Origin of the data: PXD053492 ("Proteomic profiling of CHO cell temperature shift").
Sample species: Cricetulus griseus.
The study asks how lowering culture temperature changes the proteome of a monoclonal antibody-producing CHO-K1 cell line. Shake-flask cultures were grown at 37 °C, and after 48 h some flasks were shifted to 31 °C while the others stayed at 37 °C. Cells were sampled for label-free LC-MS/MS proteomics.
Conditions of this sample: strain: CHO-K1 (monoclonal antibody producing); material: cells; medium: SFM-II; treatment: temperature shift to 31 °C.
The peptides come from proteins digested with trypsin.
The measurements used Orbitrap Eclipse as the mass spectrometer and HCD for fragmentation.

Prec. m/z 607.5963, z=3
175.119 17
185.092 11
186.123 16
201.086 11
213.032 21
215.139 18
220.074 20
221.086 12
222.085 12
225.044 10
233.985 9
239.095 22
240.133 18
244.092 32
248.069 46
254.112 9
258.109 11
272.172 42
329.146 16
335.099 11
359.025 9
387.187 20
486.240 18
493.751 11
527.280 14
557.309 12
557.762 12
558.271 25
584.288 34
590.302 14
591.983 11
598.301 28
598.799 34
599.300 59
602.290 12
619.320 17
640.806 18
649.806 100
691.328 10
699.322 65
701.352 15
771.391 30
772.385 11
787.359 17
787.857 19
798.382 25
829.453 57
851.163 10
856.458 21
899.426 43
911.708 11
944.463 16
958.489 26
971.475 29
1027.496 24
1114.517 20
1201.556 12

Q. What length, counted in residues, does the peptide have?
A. The peptide is 18 residues long.

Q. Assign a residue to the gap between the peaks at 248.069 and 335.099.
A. Difference 87.030, in line with serine (S) (residue mass 87.032).

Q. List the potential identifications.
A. SC[+57.0215]SSTPSSGATVDSGQHR [almost certain, 99%]

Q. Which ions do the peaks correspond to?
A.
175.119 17 y1
185.092 11 ?
186.123 16 ?
201.086 11 ?
213.032 21 ?
215.139 18 ?
220.074 20 a2
221.086 12 ?
222.085 12 ?
225.044 10 ?
233.985 9 ?
239.095 22 ?
240.133 18 ?
244.092 32 ?
248.069 46 b2
254.112 9 ?
258.109 11 ?
272.172 42 ?
329.146 16 int. PSSG
335.099 11 b3
359.025 9 ?
387.187 20 int. ATVD
486.240 18 ?
493.751 11 ?
527.280 14 ?
557.309 12 ?
557.762 12 y11^2+
558.271 25 ?
584.288 34 y5
590.302 14 ?
591.983 11 ?
598.301 28 ?
598.799 34 ?
599.300 59 ?
602.290 12 ?
619.320 17 ?
640.806 18 y13-18^2+
649.806 100 y13^2+
691.328 10 y14-18^2+
699.322 65 y6
701.352 15 ?
771.391 30 ?
772.385 11 ?
787.359 17 y16^2+
787.857 19 y16^2+ iso1
798.382 25 y7
829.453 57 ?
851.163 10 ?
856.458 21 ?
899.426 43 y8
911.708 11 ?
944.463 16 ?
958.489 26 ?
971.475 29 ?
1027.496 24 y10
1114.517 20 y11
1201.556 12 y12

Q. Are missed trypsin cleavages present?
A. No.

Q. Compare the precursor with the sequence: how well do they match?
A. Compared with the calculated m/z (607.5991), the error amounts to -4.6 ppm.

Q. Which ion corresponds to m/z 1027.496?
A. The ion observed at m/z 1027.496 is y10. It represents the last 10 residues (GATVDSGQHR), charge 1+.